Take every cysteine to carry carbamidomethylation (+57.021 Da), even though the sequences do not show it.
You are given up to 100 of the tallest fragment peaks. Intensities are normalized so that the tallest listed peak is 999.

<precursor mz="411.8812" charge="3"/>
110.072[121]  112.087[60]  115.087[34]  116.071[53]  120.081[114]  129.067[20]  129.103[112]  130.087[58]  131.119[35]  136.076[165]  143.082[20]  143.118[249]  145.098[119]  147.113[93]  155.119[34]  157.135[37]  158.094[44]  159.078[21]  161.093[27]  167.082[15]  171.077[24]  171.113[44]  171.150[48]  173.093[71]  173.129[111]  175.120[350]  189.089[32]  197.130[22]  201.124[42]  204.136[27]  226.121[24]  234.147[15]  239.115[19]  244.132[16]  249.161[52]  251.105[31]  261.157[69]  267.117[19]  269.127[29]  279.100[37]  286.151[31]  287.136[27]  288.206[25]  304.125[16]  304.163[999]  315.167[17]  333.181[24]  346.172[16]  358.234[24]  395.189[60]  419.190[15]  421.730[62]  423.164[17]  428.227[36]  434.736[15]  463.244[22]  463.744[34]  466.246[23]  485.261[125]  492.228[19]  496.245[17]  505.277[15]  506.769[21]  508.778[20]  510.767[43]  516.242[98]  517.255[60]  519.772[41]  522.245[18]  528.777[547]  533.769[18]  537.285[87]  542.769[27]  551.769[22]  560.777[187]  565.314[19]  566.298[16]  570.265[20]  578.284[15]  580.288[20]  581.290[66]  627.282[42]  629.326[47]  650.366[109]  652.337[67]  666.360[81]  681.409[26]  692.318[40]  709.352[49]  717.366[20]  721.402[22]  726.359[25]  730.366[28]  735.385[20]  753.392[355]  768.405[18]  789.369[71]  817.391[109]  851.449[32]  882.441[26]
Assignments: [(175.120, "y1 +R"), (304.163, "y2 +E"), (419.190, "y3 +D"), (516.242, "y4 +P"), (629.326, "y5 +L"), (315.167, "y5²⁺"), (517.255, "y8²⁺ +TM[Oxidation]R"), (560.777, "y9²⁺ +S"), (201.124, "b2 +IS"), (158.094, "y1-NH3"), (286.151, "y2-H2O"), (287.136, "y2-NH3"), (768.405, "y6-NH3"), (485.261, "y8-CH4SO²⁺"), (528.777, "y9-CH4SO²⁺"), (551.769, "y9-H2O²⁺"), (173.129, "a2"), (492.228, "int(STM[Oxidation]R)"), (112.087, "Imm-R-NH3")]
Peptide: ISTM[Oxidation]RLPDER
Estimated confidence: high, 99%
Elemental formula: C50H88N16O18S
Cleavages seen: 7 of 9
From protein: Insulin-like growth factor-binding protein 2 (IGFBP2, P18065)

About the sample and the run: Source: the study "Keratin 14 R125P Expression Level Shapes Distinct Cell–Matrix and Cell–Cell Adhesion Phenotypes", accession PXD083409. Sample species: Homo sapiens. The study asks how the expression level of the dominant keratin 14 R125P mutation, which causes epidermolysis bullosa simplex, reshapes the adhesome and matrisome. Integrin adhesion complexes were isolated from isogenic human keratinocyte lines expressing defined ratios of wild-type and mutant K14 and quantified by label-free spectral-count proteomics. Sample conditions: material: integrin adhesion complexes from keratinocytes; time: 72 h culture; extract: DTBP-crosslinked integrin adhesion complex isolation, in-gel trypsin digestion. Digestion protease: trypsin. Which instrument? Q Exactive HF.